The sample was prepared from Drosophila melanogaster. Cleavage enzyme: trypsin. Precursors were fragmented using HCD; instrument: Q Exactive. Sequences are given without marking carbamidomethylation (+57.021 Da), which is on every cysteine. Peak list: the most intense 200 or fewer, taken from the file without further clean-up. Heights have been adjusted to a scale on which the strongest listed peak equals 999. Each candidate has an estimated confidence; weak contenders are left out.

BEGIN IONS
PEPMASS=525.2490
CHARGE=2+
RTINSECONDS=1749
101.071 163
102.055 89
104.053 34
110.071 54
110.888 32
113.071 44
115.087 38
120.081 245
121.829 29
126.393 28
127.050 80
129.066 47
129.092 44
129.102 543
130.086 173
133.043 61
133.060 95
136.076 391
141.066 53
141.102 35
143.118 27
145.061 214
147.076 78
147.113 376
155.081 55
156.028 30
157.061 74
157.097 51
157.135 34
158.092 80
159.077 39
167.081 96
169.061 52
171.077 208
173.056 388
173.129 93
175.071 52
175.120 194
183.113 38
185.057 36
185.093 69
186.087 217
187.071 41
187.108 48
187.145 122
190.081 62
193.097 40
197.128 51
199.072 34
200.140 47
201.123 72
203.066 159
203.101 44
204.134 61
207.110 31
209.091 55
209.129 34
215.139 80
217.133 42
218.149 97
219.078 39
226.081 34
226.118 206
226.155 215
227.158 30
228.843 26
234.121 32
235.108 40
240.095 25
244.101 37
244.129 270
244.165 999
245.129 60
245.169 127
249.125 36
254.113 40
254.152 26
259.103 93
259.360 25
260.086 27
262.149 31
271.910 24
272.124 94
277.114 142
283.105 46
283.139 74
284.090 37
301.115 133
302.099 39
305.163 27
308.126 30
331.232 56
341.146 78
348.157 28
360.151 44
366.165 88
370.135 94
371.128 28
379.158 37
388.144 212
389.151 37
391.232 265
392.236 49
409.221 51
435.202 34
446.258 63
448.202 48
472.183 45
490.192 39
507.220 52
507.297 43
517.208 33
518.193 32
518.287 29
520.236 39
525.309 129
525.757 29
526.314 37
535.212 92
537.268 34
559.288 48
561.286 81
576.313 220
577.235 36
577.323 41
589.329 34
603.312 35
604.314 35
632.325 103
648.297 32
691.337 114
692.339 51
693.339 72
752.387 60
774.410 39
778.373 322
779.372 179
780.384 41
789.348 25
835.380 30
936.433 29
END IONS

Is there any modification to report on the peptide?
No, there is none to report.

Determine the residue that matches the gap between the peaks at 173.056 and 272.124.
Between the peaks lies a gap of 99.068, matching valine (V), for which the residue mass is 99.068.

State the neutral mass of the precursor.
The value is 1048.483 Da, the product of (m/z − 1.00728) and 2.

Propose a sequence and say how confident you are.
- DGVSDGQFPK [0.99]

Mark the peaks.
imm Q at 101.071 | imm F at 120.081 | y1-H2O at 129.102 | y1-NH3 at 130.086 | a2 at 145.061 | y1 at 147.113 | b2 at 173.056 | y2-H2O at 226.155 | y2-H2O+i at 227.158 | a3 at 244.129 | y2 at 244.165 | y2+i at 245.169 | b3-H2O at 254.113 | int(SDG) at 260.086 | b3 at 272.124 | int(DGQ) at 301.115 | b4-H2O at 341.146 | int(SDGQ) at 388.144 | int(SDGQ)+i at 389.151 | y3 at 391.232 | y3+i at 392.236 | y5-NH3 at 559.288 | y5 at 576.313 | y6 at 691.337 | y6+i at 692.339 | y7 at 778.373 | y7+i at 779.372

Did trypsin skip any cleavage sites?
No missed cleavages.

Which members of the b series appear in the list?
b2 and b3.

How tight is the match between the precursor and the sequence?
Calculation gives m/z 525.2485, hence an error of +0.9 ppm.